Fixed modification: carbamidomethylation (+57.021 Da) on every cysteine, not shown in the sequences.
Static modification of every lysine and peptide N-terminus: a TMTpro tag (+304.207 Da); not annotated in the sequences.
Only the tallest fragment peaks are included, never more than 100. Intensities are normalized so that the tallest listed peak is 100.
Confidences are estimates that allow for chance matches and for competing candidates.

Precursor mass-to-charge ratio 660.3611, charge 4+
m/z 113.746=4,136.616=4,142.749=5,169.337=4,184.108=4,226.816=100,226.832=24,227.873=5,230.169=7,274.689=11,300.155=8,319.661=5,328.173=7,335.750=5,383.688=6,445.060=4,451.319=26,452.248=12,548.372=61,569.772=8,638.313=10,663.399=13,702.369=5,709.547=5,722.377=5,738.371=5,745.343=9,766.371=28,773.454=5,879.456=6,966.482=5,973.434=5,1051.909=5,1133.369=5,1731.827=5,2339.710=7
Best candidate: M[+15.9949]ADQISDGILDAILAQDPK - 90%
Modified residues: oxidation on M1; Formula: C102[13C]14H194N24[15N]4O38S; Calculated mass: 2637.4181 Da; Mass error: -1.0 ppm; Backbone bonds with an ion: 8 of 18; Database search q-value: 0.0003; Order not fixed by the main ion series: A2-D3, D7-Q16
What each peak is:
ion	m/z
y2^2	274.689
int(LDA)	300.155
y1	451.319
b1	452.248
y2	548.372
b3	638.313
y3	663.399
b4-CH4SO	702.369
a4	738.371
b4	766.371
b5	879.456
b6	966.482

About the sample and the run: In terms of species, the sample is from Bdellovibrio bacteriovorus HD100. The sample: strain: HD100 and K-12 MG1655; material: cell pellet; genotype: wild type; medium: Ca/HEPES buffer. The proteins were cleaved with trypsin. Instrument used: Orbitrap Fusion Lumos.